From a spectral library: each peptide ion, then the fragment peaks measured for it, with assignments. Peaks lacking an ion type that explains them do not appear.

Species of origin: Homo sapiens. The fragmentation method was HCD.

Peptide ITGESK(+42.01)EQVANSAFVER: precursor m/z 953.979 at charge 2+
1506.744(198) y13, 1419.698(225) y12, 1249.616(496) y11, 1120.572(565) y10, 1103.542(91) y10-NH3, 1014.503(150) b9
992.516(501) y9, 944.960(88) p-H2O²⁺, 893.441(999) y8, 822.407(390) y7, 787.378(170) b7, 708.360(265) y6
658.340(68) b6, 550.294(289) y4, 470.218(47) b5-H2O, 403.227(235) y3, 401.204(77) b4, 387.183(57) ESK(+42.01) internal
373.206(62) a4, 304.159(282) y2, 300.154(43) K(+42.01)E internal, 288.118(44) TGE internal, 254.147(55) b3-H2O, 215.138(41) b2
187.143(35) a2, 175.118(199) y1
Est. probability: 0.99

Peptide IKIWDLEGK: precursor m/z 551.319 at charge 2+
988.539(49) y8, 860.451(749) y7, 747.364(486) y6, 561.292(100) y5, 544.240(49) WDLE internal, 494.778(152) y8²⁺
446.262(101) y4, 415.199(143) IWD internal, 358.163(40) DLE internal, 355.272(98) b3, 337.262(31) b3-H2O, 333.178(49) y3
315.167(51) y3-H2O, 302.113(30) WD internal, 242.187(230) b2, 225.159(30) b2-NH3, 204.135(169) y2, 147.113(46) y1
130.086(33) y1-NH3, 129.102(999) y1-H2O
Est. probability: 0.99

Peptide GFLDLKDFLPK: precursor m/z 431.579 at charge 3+
976.545(35) y8 iso1, 975.539(30) y8, 860.525(44) y7, 747.435(122) y6, 619.345(127) y5, 544.819(196) y9²⁺
504.281(46) LKDF internal, 488.279(127) y8²⁺, 472.240(24) DLKD internal, 376.185(40) FLD internal, 374.222(43) y6²⁺, 365.710(17) y6-NH3²⁺
357.250(31) y3, 357.212(23) DLK internal, 318.181(11) b3, 263.102(29) DF internal, 244.165(424) y2, 244.127(27) KD internal
242.186(30) LK internal, 229.118(89) LD internal, 226.155(82) y2-H2O, 205.097(112) b2, 201.123(109) LD-CO internal, 177.102(837) a2
147.112(78) y1, 130.086(29) y1-NH3, 129.102(296) y1-H2O, 120.081(999) immonium F
Est. probability: 0.99